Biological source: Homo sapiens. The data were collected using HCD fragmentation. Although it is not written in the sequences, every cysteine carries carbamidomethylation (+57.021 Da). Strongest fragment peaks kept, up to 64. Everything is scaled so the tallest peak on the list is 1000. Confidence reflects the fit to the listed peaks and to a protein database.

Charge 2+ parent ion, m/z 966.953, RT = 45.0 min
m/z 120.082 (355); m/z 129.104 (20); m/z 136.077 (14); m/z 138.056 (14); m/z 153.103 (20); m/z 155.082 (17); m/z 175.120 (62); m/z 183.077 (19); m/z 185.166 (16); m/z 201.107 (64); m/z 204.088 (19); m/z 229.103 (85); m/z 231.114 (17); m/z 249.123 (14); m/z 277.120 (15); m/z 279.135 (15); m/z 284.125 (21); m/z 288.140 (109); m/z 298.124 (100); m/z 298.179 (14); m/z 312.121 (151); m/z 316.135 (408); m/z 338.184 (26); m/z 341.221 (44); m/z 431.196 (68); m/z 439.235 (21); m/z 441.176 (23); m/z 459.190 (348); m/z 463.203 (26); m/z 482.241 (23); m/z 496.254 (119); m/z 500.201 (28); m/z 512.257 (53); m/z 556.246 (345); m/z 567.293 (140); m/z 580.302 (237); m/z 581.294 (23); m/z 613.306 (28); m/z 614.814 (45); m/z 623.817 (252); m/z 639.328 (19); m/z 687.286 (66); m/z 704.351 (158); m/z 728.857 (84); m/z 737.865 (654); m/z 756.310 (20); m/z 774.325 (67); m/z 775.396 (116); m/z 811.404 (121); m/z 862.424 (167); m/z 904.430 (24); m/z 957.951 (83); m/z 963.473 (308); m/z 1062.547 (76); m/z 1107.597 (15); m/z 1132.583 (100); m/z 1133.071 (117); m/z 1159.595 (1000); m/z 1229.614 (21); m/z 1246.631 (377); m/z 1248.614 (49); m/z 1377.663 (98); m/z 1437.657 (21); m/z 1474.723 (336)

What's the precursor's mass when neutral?
Computed: 1931.891 Da. Method: (m/z − 1.00728) × 2.

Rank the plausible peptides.
[Gln->pyro-Glu]-QAEFPMSPVTSAHAGTYR
Match confidence: very high, 99%

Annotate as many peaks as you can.
  175.12 y(1)
  338.18 y(2)
  439.24 y(3)
  496.25 y(4)
  567.29 y(5)
  704.35 y(6)
  775.40 y(7)
  862.42 y(8)
  963.47 y(9)
  482.24 y(9)++
  1062.55 y(10)
  1159.60 y(11)
  580.30 y(11)++
  1246.63 y(12)
  623.82 y(12)++
  1377.66 y(13)
  1474.72 y(14)
  737.87 y(14)++
  811.40 y(15)++
  183.08 b(2)
  312.12 b(3)
  459.19 b(4)
  556.25 b(5)
  687.29 b(6)
  774.33 b(7)
  1437.66 b(14)
  1229.61 y(12)-NH3
  614.81 y(12)-H2O++
  728.86 y(14)-H2O++
  441.18 b(4)-H2O
  756.31 b(7)-H2O
  155.08 a(2)
  284.13 a(3)
  431.20 a(4)
  957.95 p-H2O++
  201.11 int. PM-CO
  229.10 int. PM
  277.12 int. EF
  298.12 int. PMS-H2O
  298.18 int. PVT
  316.14 int. PMS
  463.20 int. FPMS
  512.26 int. PMSPV
  613.31 int. PMSPVT
  120.08 immonium F
  136.08 immonium Y

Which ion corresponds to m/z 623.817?
m/z 623.817 is y(12)++: the last 12 residues (SPVTSAHAGTYR), charge 2+.

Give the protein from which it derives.
Leukocyte immunoglobulin-like receptor subfamily A member 3 (LILRA3, Q8N6C8), residues 379 to 396 (not unique: other genes encoding it, 4).

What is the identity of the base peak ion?
The ion at m/z 1159.595 is y(11), corresponding to the last 11 residues (PVTSAHAGTYR), charge 1+.